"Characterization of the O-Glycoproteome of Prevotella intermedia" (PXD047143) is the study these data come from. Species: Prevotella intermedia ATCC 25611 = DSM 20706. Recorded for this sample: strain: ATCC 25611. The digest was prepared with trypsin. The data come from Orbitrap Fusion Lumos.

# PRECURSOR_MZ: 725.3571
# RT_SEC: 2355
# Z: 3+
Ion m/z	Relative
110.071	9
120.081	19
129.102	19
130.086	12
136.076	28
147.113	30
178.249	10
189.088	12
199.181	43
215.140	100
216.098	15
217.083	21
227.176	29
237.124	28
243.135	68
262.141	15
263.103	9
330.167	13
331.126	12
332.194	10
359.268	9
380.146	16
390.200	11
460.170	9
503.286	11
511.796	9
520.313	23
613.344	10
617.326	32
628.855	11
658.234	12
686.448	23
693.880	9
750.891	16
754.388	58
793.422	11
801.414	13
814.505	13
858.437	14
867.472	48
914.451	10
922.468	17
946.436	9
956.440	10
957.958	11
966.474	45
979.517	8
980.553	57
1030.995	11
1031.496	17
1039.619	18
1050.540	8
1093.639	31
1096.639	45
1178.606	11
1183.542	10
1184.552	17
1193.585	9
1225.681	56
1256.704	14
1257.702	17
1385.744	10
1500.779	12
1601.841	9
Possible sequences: {"IESENTDEYIILHNIQDK": "high, 99%"}
PTMs: none
Elemental formula: C94H148N24O35
Bonds covered: 17 of 17
Protein: Peptidase M6 (CTM62_02565, A0A2D3L5B1)
Measured neutral mass: 2173.049 Da
Order not shown by the fragments: none
Peak labels:
* 110.071 = imm H
* 129.102 = y1-18
* 130.086 = y1-17
* 136.076 = imm Y
* 147.113 = y1
* 189.088 = internal-ES-28
* 199.181 = internal-II-28
* 215.140 = a2
* 216.098 = internal-NT
* 217.083 = internal-ES
* 227.176 = internal-II
* 243.135 = b2
* 262.141 = y2
* 330.167 = b3
* 331.126 = internal-SEN
* 390.200 = y3
* 460.170 = internal-ESEN
* 503.286 = y4
* 617.326 = y5
* 628.855 = y10^2+
* 750.891 = y12^2+
* 754.388 = y6
* 801.414 = y13^2+
* 858.437 = y14^2+
* 867.472 = y7
* 914.451 = y15-17^2+
* 957.958 = y16-17^2+
* 966.474 = y16^2+
* 980.553 = y8
* 1030.995 = y17^2+
* 1031.496 = y17^2+ isotope
* 1093.639 = y9
* 1256.704 = y10
* 1257.702 = y10 isotope
* 1385.744 = y11
* 1500.779 = y12